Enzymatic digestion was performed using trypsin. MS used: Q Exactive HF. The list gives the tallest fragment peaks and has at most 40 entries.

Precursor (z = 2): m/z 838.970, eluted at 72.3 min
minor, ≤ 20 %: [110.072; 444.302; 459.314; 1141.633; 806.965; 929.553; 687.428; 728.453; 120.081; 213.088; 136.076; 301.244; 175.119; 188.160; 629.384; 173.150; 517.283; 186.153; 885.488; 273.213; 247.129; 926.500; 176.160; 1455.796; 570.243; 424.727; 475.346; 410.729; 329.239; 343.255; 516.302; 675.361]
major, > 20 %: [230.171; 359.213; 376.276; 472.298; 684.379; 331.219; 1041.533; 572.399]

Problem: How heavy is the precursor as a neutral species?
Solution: 1675.925 Da, where the mass equals 2 times (m/z − 1.00728).

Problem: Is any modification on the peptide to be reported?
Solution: Yes. To be listed: a TMT 6/10/11-plex tag on the N-terminus, oxidation on M9 and a TMT 6/10/11-plex tag on K10.

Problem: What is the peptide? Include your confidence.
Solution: [TMT6plex]-ELPDLEDLM[Oxidation]K[TMT6plex] 0.99

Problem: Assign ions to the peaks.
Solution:
m/z 230.17: intact tag
m/z 331.22: a1
m/z 359.21: b1
m/z 376.28: y1
m/z 444.30: a2
m/z 459.31: y2-CH4SO
m/z 472.30: b2
m/z 570.24: int PDLED
m/z 572.40: y3-CH4SO
m/z 684.38: b4
m/z 687.43: y4-CH4SO
m/z 806.97: precursor-CH4SO^2+
m/z 926.50: b6
m/z 929.55: y6-CH4SO
m/z 1041.53: b7
m/z 1141.63: y8-CH4SO

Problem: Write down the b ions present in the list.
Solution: b1, b2, b4, b6 and b7.

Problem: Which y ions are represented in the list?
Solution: y1.